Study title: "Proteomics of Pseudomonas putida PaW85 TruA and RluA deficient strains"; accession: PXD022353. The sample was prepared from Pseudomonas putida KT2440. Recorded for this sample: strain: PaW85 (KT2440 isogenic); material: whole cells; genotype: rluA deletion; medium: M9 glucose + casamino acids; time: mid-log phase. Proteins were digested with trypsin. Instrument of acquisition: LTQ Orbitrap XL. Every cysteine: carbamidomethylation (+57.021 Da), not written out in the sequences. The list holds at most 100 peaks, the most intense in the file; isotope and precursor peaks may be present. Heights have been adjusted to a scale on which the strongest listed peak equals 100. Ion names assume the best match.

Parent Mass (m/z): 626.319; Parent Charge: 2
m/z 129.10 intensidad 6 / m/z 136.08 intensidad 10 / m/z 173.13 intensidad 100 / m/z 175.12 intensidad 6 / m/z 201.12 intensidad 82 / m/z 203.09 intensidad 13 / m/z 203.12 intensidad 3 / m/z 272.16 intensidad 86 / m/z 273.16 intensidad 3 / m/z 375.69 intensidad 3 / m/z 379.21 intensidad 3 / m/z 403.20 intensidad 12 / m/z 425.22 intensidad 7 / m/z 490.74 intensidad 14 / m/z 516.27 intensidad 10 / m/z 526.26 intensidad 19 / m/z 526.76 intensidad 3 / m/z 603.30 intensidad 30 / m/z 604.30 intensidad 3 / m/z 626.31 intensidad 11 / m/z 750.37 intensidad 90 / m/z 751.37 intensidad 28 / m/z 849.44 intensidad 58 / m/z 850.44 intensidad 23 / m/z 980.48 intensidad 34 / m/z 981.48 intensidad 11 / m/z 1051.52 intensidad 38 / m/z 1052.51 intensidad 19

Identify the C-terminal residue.
R = arginine.

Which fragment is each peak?
175.12 (y1); 379.21 (y3); 516.27 (y4); 603.30 (y5); 750.37 (y6); 375.69 (y6^2); 849.44 (y7); 425.22 (y7^2); 980.48 (y8); 490.74 (y8^2); 1051.52 (y9); 526.26 (y9^2); 201.12 (b2); 272.16 (b3); 403.20 (b4); 173.13 (a2); 626.31 (precursor^2); 203.09 (internal-AM); 273.16 (b3+i); 526.76 (y9^2+i); 604.30 (y5+i); 751.37 (y6+i); 850.44 (y7+i); 981.48 (y8+i); 1052.51 (y9+i)

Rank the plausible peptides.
{"SLAMVFSHGFR": "very strong"}

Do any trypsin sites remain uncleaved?
No missed cleavages.

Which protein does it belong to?
NADH-quinone oxidoreductase subunit I (nuoI, Q88FH0), residues 18 to 28.